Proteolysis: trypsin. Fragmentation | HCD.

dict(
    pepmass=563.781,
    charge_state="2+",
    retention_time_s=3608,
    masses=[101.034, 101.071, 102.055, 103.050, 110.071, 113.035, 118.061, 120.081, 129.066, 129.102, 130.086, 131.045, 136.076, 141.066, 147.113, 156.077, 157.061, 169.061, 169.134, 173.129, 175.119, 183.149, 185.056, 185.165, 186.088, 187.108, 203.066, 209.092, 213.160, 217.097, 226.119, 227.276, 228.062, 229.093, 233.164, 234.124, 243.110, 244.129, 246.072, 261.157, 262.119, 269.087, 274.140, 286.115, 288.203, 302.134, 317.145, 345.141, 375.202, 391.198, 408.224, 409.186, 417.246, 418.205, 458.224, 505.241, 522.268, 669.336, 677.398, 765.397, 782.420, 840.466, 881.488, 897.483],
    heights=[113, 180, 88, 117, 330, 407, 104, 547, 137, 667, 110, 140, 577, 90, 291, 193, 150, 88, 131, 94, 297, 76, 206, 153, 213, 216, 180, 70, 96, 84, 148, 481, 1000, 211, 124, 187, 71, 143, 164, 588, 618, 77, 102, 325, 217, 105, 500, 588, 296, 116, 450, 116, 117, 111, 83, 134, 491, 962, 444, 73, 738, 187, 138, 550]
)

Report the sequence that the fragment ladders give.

The 2+ precursor ion, m/z 563.781, has neutral mass 1125.547 Da.

y-ion ladder, read starting at the C-terminus, from H2O plus a proton (19.018):
y1 147.113: +128.095 = K
y2 261.157: +114.044 = N
y3 408.224: +147.067 = F
y4 522.268: +114.044 = N
y5 669.336: +147.068 = F
y6 782.420: +113.084 = L/I
y7 881.488: +99.068 = V
Delta (MH+ - last y): 245.07 = a gap that could be M + N

b series, N-terminal residue first, counted from a proton (1.007):
b1 131.045: +130.038 = S with the terminal +43.01
b2 246.072: +115.027 = D
b3 345.141: +99.069 = V
b4 458.224: +113.083 = L/I

The matched peptide is [Carbamyl]-SDVLFNFNK, calculated mass 1125.545 Da. Note that the steps do not separate L from I.

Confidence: 0.90
Fragment matches: 103.050 [a1] | 120.081 [immonium F] | 129.102 [y1-18] | 130.086 [y1-17] | 131.045 [b1] | 147.113 [y1] | 185.165 [int. VL-28] | 213.160 [int. VL] | 228.062 [b2-18] | 234.124 [int. FN-28] | 244.129 [y2-17] | 246.072 [b2] | 261.157 [y2] | 262.119 [int. FN] | 317.145 [a3] | 345.141 [b3] | 375.202 [int. LFN] | 391.198 [y3-17] | 408.224 [y3] | 409.186 [int. FNF] | 458.224 [b4] | 505.241 [y4-17] | 522.268 [y4] | 669.336 [y5] | 765.397 [y6-17] | 782.420 [y6] | 881.488 [y7]